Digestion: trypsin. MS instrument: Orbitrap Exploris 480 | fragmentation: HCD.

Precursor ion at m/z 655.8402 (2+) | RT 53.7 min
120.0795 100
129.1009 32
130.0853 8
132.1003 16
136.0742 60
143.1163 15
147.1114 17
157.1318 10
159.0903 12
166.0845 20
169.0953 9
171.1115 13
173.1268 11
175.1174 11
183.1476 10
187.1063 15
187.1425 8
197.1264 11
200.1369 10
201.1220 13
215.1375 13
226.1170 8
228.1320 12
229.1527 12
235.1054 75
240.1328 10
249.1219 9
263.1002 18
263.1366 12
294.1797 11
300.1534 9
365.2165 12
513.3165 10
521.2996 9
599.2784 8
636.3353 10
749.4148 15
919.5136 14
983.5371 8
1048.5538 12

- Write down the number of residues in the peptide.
  The peptide has 12 residues.

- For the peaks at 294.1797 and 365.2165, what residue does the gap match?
  Spacing 71.0368 -> alanine (A), residue mass 71.0371.

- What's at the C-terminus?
  Lysine (K).

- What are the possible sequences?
  DFEGLLDGVAFK, probability 90%

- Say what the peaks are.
  147.1114 is y1, 294.1797 is y2, 365.2165 is y3, 521.2996 is y5, 636.3353 is y6, 749.4148 is y7, 919.5136 is y9, 1048.5538 is y10, 263.1002 is b2, 129.1009 is y1-18, 130.0853 is y1-17, 235.1054 is a2, 143.1163 is internal GL-28, 171.1115 is internal GL, 228.1320 is internal GVA, 300.1534 is internal EGL, 120.0795 is immonium F

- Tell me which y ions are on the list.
  y1, y2, y3, y5, y6, y7, y9 and y10.